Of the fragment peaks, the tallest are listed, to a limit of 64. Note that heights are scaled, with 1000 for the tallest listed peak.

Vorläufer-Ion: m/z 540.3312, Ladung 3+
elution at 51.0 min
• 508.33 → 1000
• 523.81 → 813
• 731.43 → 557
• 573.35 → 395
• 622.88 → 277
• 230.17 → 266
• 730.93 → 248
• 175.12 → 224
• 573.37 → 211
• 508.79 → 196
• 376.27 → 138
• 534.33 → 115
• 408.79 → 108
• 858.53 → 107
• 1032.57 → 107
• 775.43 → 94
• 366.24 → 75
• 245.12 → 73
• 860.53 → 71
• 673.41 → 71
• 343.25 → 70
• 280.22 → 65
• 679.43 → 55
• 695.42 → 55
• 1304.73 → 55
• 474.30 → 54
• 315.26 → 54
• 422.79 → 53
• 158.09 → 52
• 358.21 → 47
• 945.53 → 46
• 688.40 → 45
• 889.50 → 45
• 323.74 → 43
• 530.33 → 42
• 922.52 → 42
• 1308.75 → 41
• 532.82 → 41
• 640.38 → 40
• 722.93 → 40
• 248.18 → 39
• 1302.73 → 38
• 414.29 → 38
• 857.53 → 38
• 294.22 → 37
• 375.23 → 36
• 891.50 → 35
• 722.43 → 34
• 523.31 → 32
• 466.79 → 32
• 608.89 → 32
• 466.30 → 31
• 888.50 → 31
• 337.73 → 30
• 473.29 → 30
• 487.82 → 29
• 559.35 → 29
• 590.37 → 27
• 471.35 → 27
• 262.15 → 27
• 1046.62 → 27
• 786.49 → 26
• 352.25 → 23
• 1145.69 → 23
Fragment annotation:
- y1-NH3, 158.09
- y1, 175.12
- cleaved tag, 230.17
- y2-NH3, 245.12
- y2, 262.15
- b1 2+, 294.22
- b2 2+, 337.73
- y3-NH3, 358.21
- b3 2+, 366.24
- y3, 375.23
- b4 2+, 422.79
- b5 2+, 466.30
- y4, 474.30
- b6 2+, 523.81
- precursor-H2O 3+, 534.33
- b7 2+, 573.35
- y5, 573.37
- b8 2+, 622.88
- b9 2+, 679.43
- y6, 688.40
- y7, 775.43
- y9, 945.53
- y10, 1032.57
- b6, 1046.62
- b7, 1145.69
Ranked matches:
- [+229.1629]-K[+229.1629]SGLSDVVLSR | 99%
PTMs: a TMT 6/10/11-plex tag on the N-terminus and a TMT 6/10/11-plex tag on K1 | Chemical formula: C65[13C]8H129N17[15N]2O21 | Calculated mass: 1617.9820 Da | Error: -6.3 ppm | Cleavages seen: 10 of 10 | Source protein: Epidermal growth factor receptor pathway substrate clone 15, isoform A (Eps-15, Q9W111) | Location: 42-52

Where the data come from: The sample comes from Drosophila melanogaster. Sample details: run type: fraction series; strain: w1118; material: thorax (skeletal muscle), male; mixed conditions: age 1 week and 8 weeks; fraction: 3. The protein sample was treated with trypsin for digestion. Spectra from Orbitrap Fusion, fragmentation method HCD.